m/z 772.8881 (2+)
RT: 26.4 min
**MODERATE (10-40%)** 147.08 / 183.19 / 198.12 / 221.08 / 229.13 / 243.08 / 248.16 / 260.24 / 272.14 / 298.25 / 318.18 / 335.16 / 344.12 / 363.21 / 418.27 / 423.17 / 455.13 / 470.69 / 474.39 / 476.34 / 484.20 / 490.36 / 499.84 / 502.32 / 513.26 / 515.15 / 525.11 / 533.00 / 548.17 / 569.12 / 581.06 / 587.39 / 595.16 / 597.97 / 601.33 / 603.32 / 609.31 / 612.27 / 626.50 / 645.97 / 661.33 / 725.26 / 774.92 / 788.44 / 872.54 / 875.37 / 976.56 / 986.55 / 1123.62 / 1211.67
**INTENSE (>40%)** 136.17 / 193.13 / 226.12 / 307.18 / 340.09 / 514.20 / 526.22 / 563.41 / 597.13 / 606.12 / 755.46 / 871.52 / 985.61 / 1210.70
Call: GYNPQNPIQDGTIK - 0.99
Modified residues: none; Elemental formula: C67H105N19O23; Bonds covered: 8 of 13; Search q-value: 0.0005; Neutral mass: 1543.762 Da; Termini: one end was not made by the enzyme; Order taken from the database: G1-Y2, P4-Q5, P7-I8, Q9-D10, G11-T12
What each peak is: 136.17 Y immonium, 147.08 y1, 193.13 a2, 221.08 b2, 260.24 y2, 307.18 a3, 318.18 b3-NH3, 335.16 b3, 418.27 y4, 606.12 y11 2+, 661.33 y6, 871.52 y8, 872.54 y8 isotope, 985.61 y9, 986.55 y9 isotope, 1210.70 y11, 1211.67 y11 isotope

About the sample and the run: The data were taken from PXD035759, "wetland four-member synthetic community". Digestion enzyme: trypsin. Measured on LTQ Orbitrap Elite (HCD). The fragment scans are low resolution (about ±0.5 m/z).